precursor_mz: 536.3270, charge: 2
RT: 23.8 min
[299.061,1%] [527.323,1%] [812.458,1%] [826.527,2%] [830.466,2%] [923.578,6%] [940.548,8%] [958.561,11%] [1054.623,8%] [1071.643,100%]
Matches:
#1 MPSARLRKL - 90%
Theoretical neutral mass: 1070.6383 Da; Error: +1.1 ppm; Explained intensity: 84%; Bonds covered: 2 of 8; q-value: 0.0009; Species: Homo sapiens
Fragment assignments: 812.46 -> b7, 940.55 -> b8, 826.53 -> y7-NH3, 923.58 -> y8-NH3, 527.32 -> p-H2O²⁺, 1071.64 -> p

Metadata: Derived from Homo sapiens. The samples were not digested with a protease. Spectra from Q Exactive.